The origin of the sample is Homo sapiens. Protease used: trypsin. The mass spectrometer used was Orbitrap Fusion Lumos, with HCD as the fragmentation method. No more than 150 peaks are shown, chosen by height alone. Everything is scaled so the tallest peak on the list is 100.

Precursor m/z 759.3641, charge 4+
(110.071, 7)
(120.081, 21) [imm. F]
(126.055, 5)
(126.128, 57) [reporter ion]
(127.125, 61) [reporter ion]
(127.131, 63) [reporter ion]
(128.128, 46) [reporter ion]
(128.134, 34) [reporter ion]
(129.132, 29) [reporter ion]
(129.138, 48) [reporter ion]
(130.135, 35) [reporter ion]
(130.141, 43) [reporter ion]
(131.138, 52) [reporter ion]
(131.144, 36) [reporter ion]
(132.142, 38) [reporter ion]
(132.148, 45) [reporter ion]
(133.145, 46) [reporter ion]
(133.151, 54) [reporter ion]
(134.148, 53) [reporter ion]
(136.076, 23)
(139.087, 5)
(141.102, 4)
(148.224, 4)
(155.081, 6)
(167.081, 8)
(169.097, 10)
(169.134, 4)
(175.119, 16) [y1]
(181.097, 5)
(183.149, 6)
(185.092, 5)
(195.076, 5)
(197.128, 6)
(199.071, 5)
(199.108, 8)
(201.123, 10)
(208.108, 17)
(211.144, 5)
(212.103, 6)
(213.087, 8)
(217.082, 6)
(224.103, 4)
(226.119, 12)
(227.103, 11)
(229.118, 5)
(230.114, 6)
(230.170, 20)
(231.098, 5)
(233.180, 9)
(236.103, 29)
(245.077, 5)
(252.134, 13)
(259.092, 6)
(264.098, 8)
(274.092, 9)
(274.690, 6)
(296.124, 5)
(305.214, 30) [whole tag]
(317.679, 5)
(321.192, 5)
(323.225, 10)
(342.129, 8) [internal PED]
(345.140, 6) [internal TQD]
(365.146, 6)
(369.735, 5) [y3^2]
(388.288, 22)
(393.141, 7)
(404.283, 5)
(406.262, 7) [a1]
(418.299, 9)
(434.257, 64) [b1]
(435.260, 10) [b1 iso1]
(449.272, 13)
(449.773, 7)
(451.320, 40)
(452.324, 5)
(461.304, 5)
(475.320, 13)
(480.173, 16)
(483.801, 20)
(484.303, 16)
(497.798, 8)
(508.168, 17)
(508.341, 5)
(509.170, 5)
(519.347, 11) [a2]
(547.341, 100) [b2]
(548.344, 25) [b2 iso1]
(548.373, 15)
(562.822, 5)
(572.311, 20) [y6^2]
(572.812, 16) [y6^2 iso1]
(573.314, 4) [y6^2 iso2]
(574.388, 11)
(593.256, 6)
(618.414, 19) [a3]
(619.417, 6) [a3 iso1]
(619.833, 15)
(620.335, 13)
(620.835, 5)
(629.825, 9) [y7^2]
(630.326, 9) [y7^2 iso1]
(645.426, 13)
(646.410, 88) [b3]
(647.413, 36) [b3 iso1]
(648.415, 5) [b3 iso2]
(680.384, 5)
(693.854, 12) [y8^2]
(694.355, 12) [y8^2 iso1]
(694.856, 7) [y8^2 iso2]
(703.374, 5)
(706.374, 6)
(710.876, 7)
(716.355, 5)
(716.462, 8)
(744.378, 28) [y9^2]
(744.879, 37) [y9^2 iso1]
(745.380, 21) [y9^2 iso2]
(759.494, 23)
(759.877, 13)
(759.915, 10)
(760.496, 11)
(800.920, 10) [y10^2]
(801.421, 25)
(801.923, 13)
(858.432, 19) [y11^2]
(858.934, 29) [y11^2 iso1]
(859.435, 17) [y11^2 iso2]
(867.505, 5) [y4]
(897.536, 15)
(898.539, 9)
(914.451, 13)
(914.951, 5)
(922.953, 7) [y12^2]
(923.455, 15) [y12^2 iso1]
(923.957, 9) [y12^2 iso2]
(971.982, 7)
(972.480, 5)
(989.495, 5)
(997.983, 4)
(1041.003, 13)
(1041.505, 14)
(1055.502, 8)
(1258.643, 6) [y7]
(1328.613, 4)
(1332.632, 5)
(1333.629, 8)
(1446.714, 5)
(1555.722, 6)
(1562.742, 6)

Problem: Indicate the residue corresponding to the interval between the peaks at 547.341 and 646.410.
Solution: Peak-to-peak difference 99.069; matches valine (V), residue mass 99.068.

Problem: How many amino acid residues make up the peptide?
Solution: The peptide has 19 residues.

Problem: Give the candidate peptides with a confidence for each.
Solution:
#1 (tmtpro)-ELVLS(ph)S(ph)PEDLTQDFEEMK(tmtpro)R	99%

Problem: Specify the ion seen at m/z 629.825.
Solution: m/z 629.825, ion y7^2, the last 7 residues (DFEEMKR), charge 2+.

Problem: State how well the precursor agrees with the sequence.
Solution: By calculation the m/z is 759.3649, which means an error of -1.0 ppm.